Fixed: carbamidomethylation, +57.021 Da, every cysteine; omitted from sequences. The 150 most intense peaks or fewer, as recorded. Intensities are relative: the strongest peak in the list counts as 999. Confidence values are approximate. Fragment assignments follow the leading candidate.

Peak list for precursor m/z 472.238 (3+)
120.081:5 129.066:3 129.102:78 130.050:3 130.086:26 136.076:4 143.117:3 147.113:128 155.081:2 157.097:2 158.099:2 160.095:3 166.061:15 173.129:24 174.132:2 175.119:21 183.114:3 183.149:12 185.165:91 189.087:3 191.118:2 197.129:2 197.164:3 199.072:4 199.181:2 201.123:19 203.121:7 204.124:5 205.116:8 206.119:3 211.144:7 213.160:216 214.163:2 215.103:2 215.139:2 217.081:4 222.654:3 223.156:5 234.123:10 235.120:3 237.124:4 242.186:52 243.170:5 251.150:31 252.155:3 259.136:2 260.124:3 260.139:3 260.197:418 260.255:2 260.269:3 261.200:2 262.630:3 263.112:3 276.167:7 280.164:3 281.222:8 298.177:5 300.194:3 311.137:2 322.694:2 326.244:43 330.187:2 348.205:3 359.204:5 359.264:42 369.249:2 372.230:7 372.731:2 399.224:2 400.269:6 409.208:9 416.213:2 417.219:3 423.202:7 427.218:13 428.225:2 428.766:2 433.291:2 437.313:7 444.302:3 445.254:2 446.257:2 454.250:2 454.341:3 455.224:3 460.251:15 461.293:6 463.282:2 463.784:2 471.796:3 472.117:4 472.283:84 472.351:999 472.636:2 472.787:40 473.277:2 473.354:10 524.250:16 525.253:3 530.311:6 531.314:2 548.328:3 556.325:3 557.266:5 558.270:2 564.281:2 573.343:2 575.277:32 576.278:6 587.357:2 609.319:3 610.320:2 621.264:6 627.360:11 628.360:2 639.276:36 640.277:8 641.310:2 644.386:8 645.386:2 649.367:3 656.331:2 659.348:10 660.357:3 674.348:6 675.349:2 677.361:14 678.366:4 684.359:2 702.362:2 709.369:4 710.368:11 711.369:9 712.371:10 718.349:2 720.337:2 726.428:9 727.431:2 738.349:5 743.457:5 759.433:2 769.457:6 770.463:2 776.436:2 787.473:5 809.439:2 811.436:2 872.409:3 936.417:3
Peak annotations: [(175.119, "y1"), (223.156, "a2"), (251.150, "b2"), (252.155, "b2 isotope"), (262.630, "y4++"), (276.167, "y2"), (311.137, "y5-H2O++"), (348.205, "b3"), (359.204, "y3-CH4SO"), (423.202, "y3"), (460.251, "y4-CH4SO"), (524.250, "y4"), (525.253, "y4 isotope"), (530.311, "b5-H2O"), (531.314, "b5-H2O isotope"), (575.277, "y5-CH4SO"), (576.278, "y5-CH4SO isotope"), (621.264, "y5-H2O"), (639.276, "y5"), (640.277, "y5 isotope"), (649.367, "a6"), (659.348, "b6-H2O"), (660.357, "b6-H2O isotope"), (674.348, "y6-CH4SO"), (675.349, "y6-CH4SO isotope"), (677.361, "b6"), (678.366, "b6 isotope"), (720.337, "y6-H2O"), (738.349, "y6"), (776.436, "b7"), (936.417, "y8-H2O")]
Best match: IHPLSEVDTM(+15.99)TR
Assignment confidence: 90%
Lower-ranked matches: none found
Modified residues: oxidation on M10
Share of listed intensity explained: 9%
Cleavages seen: 8 of 11
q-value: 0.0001

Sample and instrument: Sample details: organism: Metallosphaera javensis; material: whole cells; treatment: none (host monoculture). Protease for the digest: trypsin. Which instrument and fragmentation? Orbitrap Exploris 480 and HCD.